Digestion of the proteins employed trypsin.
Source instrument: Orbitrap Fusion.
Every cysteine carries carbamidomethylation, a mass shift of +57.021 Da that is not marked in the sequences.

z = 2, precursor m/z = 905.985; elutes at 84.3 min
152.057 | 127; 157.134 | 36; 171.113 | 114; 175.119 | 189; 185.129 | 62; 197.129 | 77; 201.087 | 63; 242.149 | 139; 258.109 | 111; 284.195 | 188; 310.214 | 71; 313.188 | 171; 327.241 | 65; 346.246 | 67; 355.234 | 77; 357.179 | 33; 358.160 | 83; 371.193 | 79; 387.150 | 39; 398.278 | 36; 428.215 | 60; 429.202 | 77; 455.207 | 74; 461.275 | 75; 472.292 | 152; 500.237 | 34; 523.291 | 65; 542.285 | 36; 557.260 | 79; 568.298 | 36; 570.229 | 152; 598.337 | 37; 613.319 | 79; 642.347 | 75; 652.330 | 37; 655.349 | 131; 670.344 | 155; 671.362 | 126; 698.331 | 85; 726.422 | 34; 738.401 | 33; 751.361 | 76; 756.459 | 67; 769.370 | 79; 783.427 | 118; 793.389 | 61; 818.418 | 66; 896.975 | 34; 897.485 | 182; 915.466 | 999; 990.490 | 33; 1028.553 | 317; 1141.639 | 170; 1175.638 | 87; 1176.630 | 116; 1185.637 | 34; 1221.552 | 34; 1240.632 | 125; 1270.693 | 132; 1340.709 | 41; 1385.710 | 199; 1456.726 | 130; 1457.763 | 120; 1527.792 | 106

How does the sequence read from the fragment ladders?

Since the precursor at m/z 905.985 has charge 2+, its neutral mass is 1809.955 Da.

y series, C-terminal residue first, counted from water plus a proton (19.018):
y? 346.246: +327.228 = a gap (residues unknown)
y? 461.275: +115.029 = D
y? 598.337: +137.062 = H
y? 655.349: +57.012 = G
y? 818.418: +163.069 = Y
y? 915.466: +97.048 = P
y? 1028.553: +113.087 = L/I
y? 1141.639: +113.086 = L/I
y? 1270.693: +129.054 = E
y? 1385.710: +115.017 = D
y? 1527.792: +142.082 = a gap consistent with A + A
Remaining mass between the last y ion and MH+: 283.17 = a gap (residues unknown)

Reading from the N-terminal end, the b series starts at a proton (1.007):
b2 171.113: +170.106 = a mass that would fit A + V, or G + L/I
b3 284.195: +113.082 = L/I
b4 355.234: +71.039 = A
b? 670.344: +315.110 = a mass that would fit E + W
b? 783.427: +113.083 = L/I

Joining the ladders at b 355.234 and y 1385.710: 71.03 = A

Partial sequence: [gap 170.106]LAADELLPYGHD[gap 327.228]. Any L could be I.

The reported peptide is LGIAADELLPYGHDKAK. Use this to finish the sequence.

170.106 = LG (calculated 170.106)
327.228 = KAK (calculated 327.227)
Calculated mass 1809.962 Da; observed 1809.955 Da.

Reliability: 0.99
Annotated peaks:
internal IA-CO 157.134
b2 171.113
internal IA 185.129
internal GIA 242.149
internal AAD 258.109
b3 284.195
internal GIAA 313.188
a4 327.241
y3 346.246
b4 355.234
internal DEL 358.160
internal IAAD 371.193
internal AADE 387.150
internal ADEL 429.202
internal PYGH 455.207
y4 461.275
b6-H2O 523.291
internal PYGHD 570.229
y5 598.337
a7 642.347
b7-H2O 652.330
y6 655.349
b7 670.344
internal PYGHDK 698.331
b8 783.427
y7 818.418
p-H2O²⁺ 896.975
p-NH3²⁺ 897.485
y8 915.466
y9 1028.553
y10 1141.639
y11 1270.693
y12 1385.710
y13 1456.726
y14 1527.792